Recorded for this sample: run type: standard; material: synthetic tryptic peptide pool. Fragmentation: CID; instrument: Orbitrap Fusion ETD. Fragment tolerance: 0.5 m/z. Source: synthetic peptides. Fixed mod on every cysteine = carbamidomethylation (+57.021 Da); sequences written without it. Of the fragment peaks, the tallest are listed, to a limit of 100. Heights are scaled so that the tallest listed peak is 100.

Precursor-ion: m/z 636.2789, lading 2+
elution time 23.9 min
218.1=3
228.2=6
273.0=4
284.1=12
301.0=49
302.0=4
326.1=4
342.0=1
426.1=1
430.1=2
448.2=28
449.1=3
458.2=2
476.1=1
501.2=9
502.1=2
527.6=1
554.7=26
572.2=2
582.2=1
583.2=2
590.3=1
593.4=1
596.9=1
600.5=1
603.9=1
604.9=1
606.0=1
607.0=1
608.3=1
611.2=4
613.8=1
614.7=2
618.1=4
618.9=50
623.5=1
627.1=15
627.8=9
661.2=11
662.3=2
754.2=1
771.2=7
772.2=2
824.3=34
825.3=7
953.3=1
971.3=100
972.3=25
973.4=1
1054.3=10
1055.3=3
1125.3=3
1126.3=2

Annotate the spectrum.
y2 +AK 218.1 | y5 +PGE 501.2 | y6 +C 661.2 | y7 +Y 824.3 | y8 +F 971.3 | y9++ +H 554.7 | b2 +YH 301.0 | b3 +F 448.2 | b4 +Y 611.2 | b5 +C 771.2 | b8 +PGE 1054.3 | b9 +A 1125.3 | b2-NH3 284.1 | b3-H2O 430.1 | a2 273.0 | a4 583.2 | precursor-H2O++ 627.1 | b3 isotope 449.1 | y5 isotope 502.1 | y6 isotope 662.3 | b5 isotope 772.2 | y7 isotope 825.3 | y8 isotope 972.3 | b8 isotope 1055.3 | b9 isotope 1126.3

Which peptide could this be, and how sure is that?
YHFYCPGEAK - 0.99

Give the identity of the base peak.
At m/z 971.3 the ion is y8, which denotes the last 8 residues (FYCPGEAK), charge 1+.

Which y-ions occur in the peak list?
y2, y5, y6, y7, y8 and y9.

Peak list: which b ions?
b2, b3, b4, b5, b8 and b9.

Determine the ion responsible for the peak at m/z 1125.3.
Peak m/z 1125.3 -> b9: the first 9 residues (YHFYCPGEA), charge 1+.